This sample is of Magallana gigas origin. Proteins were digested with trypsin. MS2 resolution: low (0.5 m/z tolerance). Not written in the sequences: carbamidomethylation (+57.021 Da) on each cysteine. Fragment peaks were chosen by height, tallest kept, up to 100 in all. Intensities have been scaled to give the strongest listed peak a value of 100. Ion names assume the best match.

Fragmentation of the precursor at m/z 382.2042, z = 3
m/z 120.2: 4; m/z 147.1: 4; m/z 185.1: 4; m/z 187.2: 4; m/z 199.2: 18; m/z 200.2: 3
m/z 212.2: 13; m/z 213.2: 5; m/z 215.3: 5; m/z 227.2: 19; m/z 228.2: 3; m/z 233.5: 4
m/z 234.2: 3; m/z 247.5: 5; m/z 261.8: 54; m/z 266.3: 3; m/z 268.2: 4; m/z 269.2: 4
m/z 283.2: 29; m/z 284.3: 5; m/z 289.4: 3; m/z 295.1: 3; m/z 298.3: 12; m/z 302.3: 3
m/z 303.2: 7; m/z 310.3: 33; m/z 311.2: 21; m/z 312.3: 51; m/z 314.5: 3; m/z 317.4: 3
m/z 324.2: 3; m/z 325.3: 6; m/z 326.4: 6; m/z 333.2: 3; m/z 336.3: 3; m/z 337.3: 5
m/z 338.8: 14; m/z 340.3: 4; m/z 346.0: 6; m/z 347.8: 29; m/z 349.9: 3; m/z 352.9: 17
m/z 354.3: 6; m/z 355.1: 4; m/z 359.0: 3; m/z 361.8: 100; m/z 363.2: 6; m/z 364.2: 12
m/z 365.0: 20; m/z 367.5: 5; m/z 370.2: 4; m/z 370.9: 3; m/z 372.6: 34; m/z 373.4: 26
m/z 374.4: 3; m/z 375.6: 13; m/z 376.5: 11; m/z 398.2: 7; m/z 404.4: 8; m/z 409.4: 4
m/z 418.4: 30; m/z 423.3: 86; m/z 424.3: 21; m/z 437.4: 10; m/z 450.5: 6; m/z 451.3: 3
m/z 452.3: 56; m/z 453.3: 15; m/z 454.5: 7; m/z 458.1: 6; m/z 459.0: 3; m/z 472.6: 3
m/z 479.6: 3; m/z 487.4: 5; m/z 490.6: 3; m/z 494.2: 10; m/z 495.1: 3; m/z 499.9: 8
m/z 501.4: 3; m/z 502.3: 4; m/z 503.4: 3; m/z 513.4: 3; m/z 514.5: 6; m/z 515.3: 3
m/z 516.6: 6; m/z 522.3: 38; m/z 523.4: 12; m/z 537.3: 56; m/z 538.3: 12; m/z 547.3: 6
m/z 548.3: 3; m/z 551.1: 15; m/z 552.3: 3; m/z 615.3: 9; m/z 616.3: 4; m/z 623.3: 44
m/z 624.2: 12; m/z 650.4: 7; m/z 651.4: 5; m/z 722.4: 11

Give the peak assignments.
y1: 147.1
y2: 310.3
y3: 423.3
y3++: 212.2
y4: 522.3
y4++: 261.8
y9++: 537.3
b3: 324.2
b4: 437.4
b5: 494.2
b6: 623.3
b6++: 312.3
b7: 722.4
b7++: 361.8
b8++: 418.4
b9++: 499.9
b7-H2O++ or y9-H2O+++: 352.9
y3 isotope: 424.3
b5 isotope: 495.1
y4 isotope: 523.4
b6 isotope: 624.2

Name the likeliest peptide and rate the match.
1. AHDIGEVLYK (confidence 99%)